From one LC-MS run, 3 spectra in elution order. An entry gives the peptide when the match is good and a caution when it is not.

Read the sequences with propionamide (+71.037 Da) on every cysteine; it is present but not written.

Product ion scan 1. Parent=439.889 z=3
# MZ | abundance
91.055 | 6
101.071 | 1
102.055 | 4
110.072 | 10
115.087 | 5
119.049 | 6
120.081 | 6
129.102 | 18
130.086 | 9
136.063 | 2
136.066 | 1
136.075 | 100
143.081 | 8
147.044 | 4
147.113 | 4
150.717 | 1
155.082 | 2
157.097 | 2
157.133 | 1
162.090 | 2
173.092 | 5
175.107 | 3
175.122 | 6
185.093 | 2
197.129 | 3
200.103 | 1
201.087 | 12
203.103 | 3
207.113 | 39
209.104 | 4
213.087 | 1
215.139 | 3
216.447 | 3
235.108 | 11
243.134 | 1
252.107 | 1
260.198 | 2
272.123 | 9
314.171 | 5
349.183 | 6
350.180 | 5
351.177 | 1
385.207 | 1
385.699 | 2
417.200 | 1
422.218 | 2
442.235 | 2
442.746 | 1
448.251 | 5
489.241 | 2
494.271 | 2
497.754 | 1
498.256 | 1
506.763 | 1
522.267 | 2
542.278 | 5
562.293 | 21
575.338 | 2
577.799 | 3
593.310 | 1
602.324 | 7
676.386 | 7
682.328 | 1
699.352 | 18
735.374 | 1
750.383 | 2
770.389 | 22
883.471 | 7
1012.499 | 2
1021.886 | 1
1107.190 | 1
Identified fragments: no ion series assigned
Best hit: not identified

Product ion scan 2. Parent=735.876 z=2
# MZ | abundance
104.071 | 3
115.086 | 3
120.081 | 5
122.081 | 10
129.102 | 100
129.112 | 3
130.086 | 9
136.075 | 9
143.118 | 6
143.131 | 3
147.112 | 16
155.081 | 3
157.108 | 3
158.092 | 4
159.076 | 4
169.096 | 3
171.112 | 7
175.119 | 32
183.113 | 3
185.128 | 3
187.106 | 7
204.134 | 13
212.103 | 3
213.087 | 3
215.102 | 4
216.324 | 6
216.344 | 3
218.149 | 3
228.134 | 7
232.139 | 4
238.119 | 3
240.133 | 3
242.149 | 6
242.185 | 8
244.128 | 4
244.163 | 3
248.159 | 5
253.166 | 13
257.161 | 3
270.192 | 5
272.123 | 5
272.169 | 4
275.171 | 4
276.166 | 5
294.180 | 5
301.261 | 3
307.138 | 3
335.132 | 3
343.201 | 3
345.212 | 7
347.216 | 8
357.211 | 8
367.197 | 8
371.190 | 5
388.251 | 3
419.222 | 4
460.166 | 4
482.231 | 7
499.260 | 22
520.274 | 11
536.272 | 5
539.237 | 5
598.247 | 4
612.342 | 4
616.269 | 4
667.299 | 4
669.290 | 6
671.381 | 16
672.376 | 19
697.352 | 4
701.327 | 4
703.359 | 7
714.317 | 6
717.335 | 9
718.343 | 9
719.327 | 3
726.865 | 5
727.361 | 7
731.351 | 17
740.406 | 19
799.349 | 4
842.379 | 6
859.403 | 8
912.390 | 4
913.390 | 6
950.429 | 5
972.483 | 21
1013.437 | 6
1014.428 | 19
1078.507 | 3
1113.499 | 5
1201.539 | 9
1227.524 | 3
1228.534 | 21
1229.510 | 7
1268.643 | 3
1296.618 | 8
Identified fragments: 175.119 = y1 +R | 731.351 = y5 | 859.403 = y6 +Q | 972.483 = y7 +I | 1201.539 = y9 +ND | 270.192 = b2 +IR | 499.260 = b4 +ND | 612.342 = b5 +I | 740.406 = b6 +Q | 520.274 = b8++ +PW[+15.9949] | 1296.618 = b10 +QE | 157.108 = y1-H2O | 158.092 = y1-NH3 | 714.317 = y5-NH3 | 842.379 = y6-NH3 | 253.166 = b2-NH3 | 482.231 = b4-NH3 | 1268.643 = a10 | 726.865 = p-H2O++ | 727.361 = p-NH3++ | 129.112 = Imm-R
Best hit: IRNDIQPW[+15.9949]QER (prob. 60%); IRNDIQP[+15.9949]WQER (prob. 10%)
These differ only in where the modification sits.

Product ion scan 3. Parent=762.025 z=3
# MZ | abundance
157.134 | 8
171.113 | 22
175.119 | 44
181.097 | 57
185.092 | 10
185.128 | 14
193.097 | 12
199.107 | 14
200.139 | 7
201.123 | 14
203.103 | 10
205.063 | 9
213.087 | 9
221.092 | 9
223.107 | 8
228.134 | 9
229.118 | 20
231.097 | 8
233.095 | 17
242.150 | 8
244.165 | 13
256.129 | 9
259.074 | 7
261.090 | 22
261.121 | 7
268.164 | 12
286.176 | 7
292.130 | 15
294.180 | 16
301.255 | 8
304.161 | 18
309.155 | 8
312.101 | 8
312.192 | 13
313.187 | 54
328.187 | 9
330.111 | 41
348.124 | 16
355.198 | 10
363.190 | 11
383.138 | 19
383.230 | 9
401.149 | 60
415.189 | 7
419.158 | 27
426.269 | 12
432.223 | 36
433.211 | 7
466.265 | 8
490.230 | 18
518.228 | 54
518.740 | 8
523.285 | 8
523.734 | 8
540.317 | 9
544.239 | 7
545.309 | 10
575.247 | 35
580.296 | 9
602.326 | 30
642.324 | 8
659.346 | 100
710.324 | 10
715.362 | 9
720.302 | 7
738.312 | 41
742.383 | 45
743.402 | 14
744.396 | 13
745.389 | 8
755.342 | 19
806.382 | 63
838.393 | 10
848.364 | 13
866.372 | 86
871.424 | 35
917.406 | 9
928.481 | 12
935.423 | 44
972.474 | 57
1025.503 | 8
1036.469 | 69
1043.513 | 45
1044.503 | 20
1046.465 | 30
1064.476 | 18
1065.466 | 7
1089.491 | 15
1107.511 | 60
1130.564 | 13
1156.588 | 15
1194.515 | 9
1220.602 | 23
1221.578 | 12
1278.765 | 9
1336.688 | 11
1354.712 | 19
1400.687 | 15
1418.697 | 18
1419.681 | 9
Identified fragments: 175.119 = y1 +R | 304.161 = y2 +E | 432.223 = y3 +Q | 545.309 = y4 +L | 602.326 = y5 +G | 659.346 = y6 +G | 806.382 = y7 +M[+15.9949] | 935.423 = y8 +E | 1036.469 = y9 +T | 518.740 = y9++ | 1107.511 = y10 +A | 1220.602 = y11 +L | 1418.697 = y13 +PT | 261.090 = b2 +M[+31.9898]P | 348.124 = b3 +S | 419.158 = b4 +A | 518.228 = b5 +V | 575.247 = b6 +G | 738.312 = b7 +Y | 866.372 = b8 +Q | 1064.476 = b10 +PT | 415.189 = y3-NH3 | 642.324 = y6-NH3 | 742.383 = y7-CH4SO | 871.424 = y8-CH4SO | 917.406 = y8-H2O | 972.474 = y9-CH4SO | 1043.513 = y10-CH4SO | 1089.491 = y10-H2O | 1400.687 = y13-H2O | 330.111 = b3-H2O | 401.149 = b4-H2O | 720.302 = b7-H2O | 848.364 = b8-H2O | 1046.465 = b10-H2O | 233.095 = a2 | 490.230 = a5 | 157.134 = internal LA-CO | 171.113 = internal AV | 181.097 = internal PT-H2O | 185.092 = internal PS | 185.128 = internal LA | 193.097 = internal GY-CO | 199.107 = internal PT | 203.103 = internal TE-CO | 205.063 = internal M[+15.9949]G | 213.087 = internal TE-H2O | 221.092 = internal GY | 228.134 = internal AVG | 231.097 = internal TE | 242.150 = internal LQ | 256.129 = internal PSA | 268.164 = internal TLA-H2O | 286.176 = internal TLA | 292.130 = internal YQ | 294.180 = internal PTL-H2O | 312.192 = internal PTL | 355.198 = internal PSAV | 383.230 = internal PTLA
Best hit: M[+31.9898]PSAVGYQPTLATEM[+15.9949]GGLQER (prob. 90%)
Molecular formula: C95H154N26O35S2; Share of listed intensity explained: 76%

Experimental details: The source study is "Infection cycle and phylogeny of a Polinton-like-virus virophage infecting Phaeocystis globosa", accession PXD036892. The study isolates and characterises a virophage (PgVV-14T) that co-infects the alga Phaeocystis globosa together with the giant virus PgV-14T. Proteomics was done on purified viral particles, a virophage-only lysate, and infected versus control cells at early, middle and late infection (4, 6 and 8 h). Viral lysates: SDS lysis, SDS-PAGE and in-gel trypsin digestion, 60 min gradient. Cells: SDS lysis, bead beating and sonication, S-Trap in-solution trypsin digestion, 120 min gradient. Nano-LC-MS/MS on Q Exactive Plus or HF, positive mode, data-dependent HCD. The sample: method: Q Exactive HF. The digestion used trypsin. The spectra were recorded with HCD fragmentation.